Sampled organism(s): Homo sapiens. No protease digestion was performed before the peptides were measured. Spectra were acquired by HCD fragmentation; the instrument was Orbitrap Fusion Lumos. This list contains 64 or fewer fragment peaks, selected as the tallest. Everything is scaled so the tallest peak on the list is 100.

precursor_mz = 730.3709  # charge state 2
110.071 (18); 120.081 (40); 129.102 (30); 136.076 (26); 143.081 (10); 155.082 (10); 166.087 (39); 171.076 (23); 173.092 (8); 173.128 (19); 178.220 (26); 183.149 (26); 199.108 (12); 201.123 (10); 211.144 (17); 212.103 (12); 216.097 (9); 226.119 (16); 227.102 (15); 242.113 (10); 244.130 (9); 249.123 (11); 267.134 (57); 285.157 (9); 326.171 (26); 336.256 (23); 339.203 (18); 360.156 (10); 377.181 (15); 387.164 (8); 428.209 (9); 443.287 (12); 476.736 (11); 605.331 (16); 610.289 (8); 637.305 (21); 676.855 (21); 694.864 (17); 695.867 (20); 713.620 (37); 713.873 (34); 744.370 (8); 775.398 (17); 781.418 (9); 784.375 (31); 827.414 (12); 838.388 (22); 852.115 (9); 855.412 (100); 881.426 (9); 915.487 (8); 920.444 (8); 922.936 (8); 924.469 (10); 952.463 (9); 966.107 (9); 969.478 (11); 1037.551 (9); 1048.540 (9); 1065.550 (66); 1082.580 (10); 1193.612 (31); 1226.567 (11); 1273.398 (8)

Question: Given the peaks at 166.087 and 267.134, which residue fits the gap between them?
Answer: Here the gap is 101.047, a match for threonine (T) with its residue mass of 101.048.

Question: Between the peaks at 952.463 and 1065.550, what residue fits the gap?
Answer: Gap: 113.087 | Match: leucine or isoleucine (L/I) | Residue mass: 113.084

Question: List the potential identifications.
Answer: TNNGIHFAPLQTF
Estimated confidence: near certain, 99%
Other possibilities: none in contention

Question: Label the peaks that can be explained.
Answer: 110.071 -> imm(H), 120.081 -> imm(F), 166.087 -> y1+, 183.149 -> int PL-CO, 211.144 -> int PL, 216.097 -> b2+, 249.123 -> y2-H2O+, 267.134 -> y2+, 285.157 -> int NGI, 339.203 -> int PLQ, 377.181 -> y3-H2O+, 387.164 -> b4+, 428.209 -> b8++, 476.736 -> b9++, 605.331 -> y5+, 637.305 -> b6+, 784.375 -> b7+, 827.414 -> a8+, 838.388 -> b8-NH3+, 855.412 -> b8+, 924.469 -> a9+, 952.463 -> b9+, 1037.551 -> a10+, 1065.550 -> b10+, 1193.612 -> b11+

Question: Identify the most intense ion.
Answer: mz=855.412; ion=b8+; description=the first 8 residues (TNNGIHFA), charge 1+